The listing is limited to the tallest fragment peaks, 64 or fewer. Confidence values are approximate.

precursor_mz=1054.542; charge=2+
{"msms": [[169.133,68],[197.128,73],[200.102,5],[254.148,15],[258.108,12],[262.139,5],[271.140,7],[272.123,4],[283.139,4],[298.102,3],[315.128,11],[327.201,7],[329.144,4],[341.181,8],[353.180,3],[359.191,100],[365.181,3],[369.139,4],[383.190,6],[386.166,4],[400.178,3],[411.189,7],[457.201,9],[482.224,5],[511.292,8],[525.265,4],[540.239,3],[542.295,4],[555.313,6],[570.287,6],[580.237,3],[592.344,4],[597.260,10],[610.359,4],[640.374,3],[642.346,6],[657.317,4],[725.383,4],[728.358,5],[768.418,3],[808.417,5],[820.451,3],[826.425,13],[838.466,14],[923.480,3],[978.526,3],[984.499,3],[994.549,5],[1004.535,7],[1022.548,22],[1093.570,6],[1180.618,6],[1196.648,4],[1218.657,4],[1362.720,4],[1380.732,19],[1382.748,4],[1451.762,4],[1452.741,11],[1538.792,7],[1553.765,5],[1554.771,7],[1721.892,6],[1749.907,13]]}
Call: AAQEGISAPSPTKVDTPVPVGS
Conf.: 0.99
Not ruled out: -
Monoisotopic mass: 2107.0797 Da; Bonds covered: 12 of 21; Taxon: Nitrospira moscoviensis; Observed mass: 2107.069 Da; Stretches of unproven order: A1-Q3, P11-D15, P17-V18, V20-S22
Peaks accounted for: 262.14 -> y(3), 359.19 -> y(4), 555.31 -> y(6), 1196.65 -> y(12), 642.35 -> y(13)++, 1380.73 -> y(14), 1451.76 -> y(15), 1538.79 -> y(16), 271.14 -> b(3), 400.18 -> b(4), 457.20 -> b(5), 570.29 -> b(6), 657.32 -> b(7), 728.36 -> b(8), 1452.74 -> b(15), 1553.77 -> b(16), 1749.91 -> b(18), 341.18 -> y(4)-H2O, 1362.72 -> y(14)-H2O, 542.30 -> a(6), 1721.89 -> a(18), 254.15 -> internal PVG, 315.13 -> internal QEG, 327.20 -> internal PTK, 329.14 -> internal AQE, 353.18 -> internal APSP, 383.19 -> internal PSPT, 386.17 -> internal AQEG, 610.36 -> internal PSPTKV, 1554.77 -> b(16) isotope

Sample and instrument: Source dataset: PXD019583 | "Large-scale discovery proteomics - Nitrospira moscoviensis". Organism: Nitrospira moscoviensis. Sample conditions: run type: fraction series; strain: M-1; genome: NZ_CP011801.1; material: cells; medium: NOB mineral salts medium with nitrite; setting: membrane bioreactor, steady state; extract: soluble protein fraction, high pH reversed-phase fractionated; fraction: high pH fraction 3. The digestion used trypsin. Data were collected on Q Exactive.